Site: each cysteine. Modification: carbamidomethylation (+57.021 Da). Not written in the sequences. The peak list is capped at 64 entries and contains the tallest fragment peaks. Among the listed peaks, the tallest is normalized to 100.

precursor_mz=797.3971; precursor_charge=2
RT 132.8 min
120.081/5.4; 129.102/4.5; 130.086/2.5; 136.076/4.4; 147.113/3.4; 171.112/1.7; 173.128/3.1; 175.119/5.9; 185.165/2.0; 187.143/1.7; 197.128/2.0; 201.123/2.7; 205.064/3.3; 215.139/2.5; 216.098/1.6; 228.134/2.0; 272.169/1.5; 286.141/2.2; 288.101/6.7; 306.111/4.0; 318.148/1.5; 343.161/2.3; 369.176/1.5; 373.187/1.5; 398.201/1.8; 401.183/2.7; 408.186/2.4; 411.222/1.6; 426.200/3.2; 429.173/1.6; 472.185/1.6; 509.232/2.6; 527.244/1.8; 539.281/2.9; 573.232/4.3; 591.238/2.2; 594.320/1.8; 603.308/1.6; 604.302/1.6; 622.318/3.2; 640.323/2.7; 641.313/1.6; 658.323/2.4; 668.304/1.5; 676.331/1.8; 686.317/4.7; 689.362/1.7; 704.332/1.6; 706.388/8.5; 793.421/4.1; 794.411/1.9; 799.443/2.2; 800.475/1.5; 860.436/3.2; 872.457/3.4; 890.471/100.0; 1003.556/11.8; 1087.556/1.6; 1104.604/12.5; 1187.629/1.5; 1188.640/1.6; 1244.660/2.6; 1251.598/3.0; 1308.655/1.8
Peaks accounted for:
175.119  y1+ +R
706.388  y6+
793.421  y7+ +S
890.471  y8+ +P
1003.556  y9+ +L
1104.604  y10+ +T
1308.655  y12+ +GM[+15.9949]
286.141  b3+ +DGL
343.161  b4+ +G
591.238  b6+ +M[+15.9949]T
704.332  b7+ +L
689.362  y6-NH3+
872.457  y8-H2O+
1244.660  y12-CH4SO+
426.200  b5-CH4SO+
472.185  b5-H2O+
527.244  b6-CH4SO+
573.232  b6-H2O+
686.317  b7-H2O+
676.331  a7+
171.112  GL internal
173.128  TV-CO internal
187.143  TL-CO internal
197.128  TL-H2O internal
201.123  TV internal
205.064  GM[+15.9949] internal
215.139  TL internal
228.134  GLG internal
288.101  GM[+15.9949]T-H2O internal
306.111  GM[+15.9949]T internal
318.148  LGM[+15.9949] internal
369.176  PSPS internal
120.081  imm F
Call: DGLGM[+15.9949]TLPSPSFTVR (very strong)
Formula: C69H112N18O23S; Mass error: -4.5 ppm; Share of listed intensity explained: 76%; Protein match: Histone lysine demethylase PHF8 (PHF8, Q9UPP1); Protein positions: 167-181; Measured neutral mass: 1592.780 Da; Order not fixed by the main ion series: D1-L3, P10-V14

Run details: The sample was taken from Homo sapiens. Experimental condition: run type: fraction series; strain: HEK293; material: cells; dose: 250 µg peptide; fraction: 04. The enzyme used for digestion was trypsin. Fragmented by HCD.